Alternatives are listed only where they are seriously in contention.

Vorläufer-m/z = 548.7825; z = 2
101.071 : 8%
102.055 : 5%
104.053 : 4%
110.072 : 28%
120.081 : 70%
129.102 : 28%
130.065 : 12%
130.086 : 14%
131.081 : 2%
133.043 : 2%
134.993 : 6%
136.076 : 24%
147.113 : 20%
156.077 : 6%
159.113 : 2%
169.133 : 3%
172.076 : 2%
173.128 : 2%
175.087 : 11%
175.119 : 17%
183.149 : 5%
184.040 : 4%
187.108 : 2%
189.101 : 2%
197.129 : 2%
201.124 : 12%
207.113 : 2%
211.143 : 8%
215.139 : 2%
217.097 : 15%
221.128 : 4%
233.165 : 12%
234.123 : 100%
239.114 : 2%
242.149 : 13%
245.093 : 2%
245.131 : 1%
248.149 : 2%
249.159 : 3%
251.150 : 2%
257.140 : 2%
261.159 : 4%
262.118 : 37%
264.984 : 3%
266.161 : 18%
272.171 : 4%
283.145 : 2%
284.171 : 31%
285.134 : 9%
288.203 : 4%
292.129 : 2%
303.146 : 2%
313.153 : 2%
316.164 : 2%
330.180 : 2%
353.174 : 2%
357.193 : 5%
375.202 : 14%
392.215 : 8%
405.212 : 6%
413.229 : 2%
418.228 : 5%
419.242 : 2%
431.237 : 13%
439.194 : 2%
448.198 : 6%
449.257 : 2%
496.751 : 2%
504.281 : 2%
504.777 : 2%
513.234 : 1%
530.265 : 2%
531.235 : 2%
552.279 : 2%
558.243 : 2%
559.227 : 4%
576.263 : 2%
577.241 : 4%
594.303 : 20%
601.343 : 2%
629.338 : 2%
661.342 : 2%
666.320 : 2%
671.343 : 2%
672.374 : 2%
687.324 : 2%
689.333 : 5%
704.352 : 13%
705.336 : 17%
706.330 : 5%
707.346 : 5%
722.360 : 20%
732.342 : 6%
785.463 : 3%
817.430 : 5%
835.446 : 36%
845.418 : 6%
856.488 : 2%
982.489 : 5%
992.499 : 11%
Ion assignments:
101.071	imm Q
110.072	imm H
120.081	imm F
129.102	y1-H2O
130.086	y1-NH3
136.076	imm Y
147.113	y1
233.165	internal-FI-CO
234.123	a2
242.149	internal-IQ
245.093	b2-NH3
257.140	internal-FH-CO
261.159	internal-FI
262.118	b2
266.161	y2-H2O
284.171	y2
285.134	internal-FH
292.129	internal-QY
353.174	y5-NH3(2+)
357.193	b3-H2O
375.202	b3
405.212	internal-IQY
413.229	y3-H2O
418.228	y6(2+)
431.237	y3
439.194	internal-QYF
448.198	internal-YFH
552.279	internal-FIQY
594.303	y4
666.320	b5
705.336	y5-NH3
722.360	y5
835.446	y6
Best match: NFIQYFHK (99%)
Formula: C54H73N13O12 | Calculated mass: 1095.5502 Da | Error: +0.3 ppm | Share of listed intensity explained: 68% | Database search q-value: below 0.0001 | Protein: Eukaryotic translation initiation factor 3 subunit L (EIF3L, Q9Y262) | Protein positions: 54-61 | Measured neutral mass: 1095.550 Da

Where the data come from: Species: Homo sapiens. Conditions of this sample: strain: U2OS; material: cells. Proteins were digested with trypsin. Mass spectrometer: Q Exactive.